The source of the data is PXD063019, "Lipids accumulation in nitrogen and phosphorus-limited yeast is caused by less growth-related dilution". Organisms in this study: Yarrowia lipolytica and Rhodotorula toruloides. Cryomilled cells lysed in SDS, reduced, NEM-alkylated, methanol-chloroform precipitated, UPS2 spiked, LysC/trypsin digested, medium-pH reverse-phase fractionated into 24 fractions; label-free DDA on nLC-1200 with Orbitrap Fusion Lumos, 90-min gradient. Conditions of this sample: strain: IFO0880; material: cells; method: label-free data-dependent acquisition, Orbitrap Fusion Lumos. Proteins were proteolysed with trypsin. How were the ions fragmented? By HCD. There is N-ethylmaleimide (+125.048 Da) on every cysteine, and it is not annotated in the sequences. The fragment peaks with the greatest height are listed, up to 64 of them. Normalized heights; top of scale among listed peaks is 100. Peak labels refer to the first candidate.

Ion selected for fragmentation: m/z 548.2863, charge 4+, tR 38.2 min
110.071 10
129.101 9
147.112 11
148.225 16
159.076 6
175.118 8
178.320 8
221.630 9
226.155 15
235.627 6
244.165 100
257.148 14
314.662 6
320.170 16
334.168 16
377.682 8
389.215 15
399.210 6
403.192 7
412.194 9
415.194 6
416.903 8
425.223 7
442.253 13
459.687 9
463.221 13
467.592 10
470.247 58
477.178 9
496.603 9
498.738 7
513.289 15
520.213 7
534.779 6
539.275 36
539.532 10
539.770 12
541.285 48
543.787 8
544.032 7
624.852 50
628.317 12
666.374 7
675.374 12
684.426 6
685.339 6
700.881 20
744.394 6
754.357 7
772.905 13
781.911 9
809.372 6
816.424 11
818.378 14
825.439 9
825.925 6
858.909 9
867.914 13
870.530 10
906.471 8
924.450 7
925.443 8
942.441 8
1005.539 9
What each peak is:
147.112 y1 +K
244.165 y2 +P
684.426 y6
870.530 y8 +SV
624.852 y12++
416.903 y12+++
675.374 y13++ +T
781.911 y16++ +GS(-h2o)S
825.439 y17++ +S
399.210 b5
470.247 b6 +A
235.627 b6++
541.285 b7 +A
628.317 b8 +S
314.662 b8++
685.339 b9 +G
754.357 b10 +S(-h2o)
377.682 b10++
942.441 b12 +ST
818.378 b19++
867.914 b20++ +V
924.450 b21++ +L
129.101 y1-H2O
226.155 y2-H2O
666.374 y13-H2O++
744.394 y15-H2O++
772.905 y16-H2O++
816.424 y17-H2O++
334.168 b9-H2O++
412.194 b11-H2O++
809.372 b19-H2O++
858.909 b20-H2O++
442.253 a6
513.289 a7
543.787 prec-H2O++++
544.032 prec-NH3++++
159.076 internal-AS
110.071 imm H
Leading candidate: GRGAGAASGS(-h2o)STPSGHSVEVLVPK (prob. 0.65); else GRGAGAASGSS(-h2o)TPSGHSVEVLVPK (prob. 0.15); else GRGAGAASGSST(-h2o)PSGHSVEVLVPK (prob. 0.10)
Positional isomers that this scan does not fully resolve.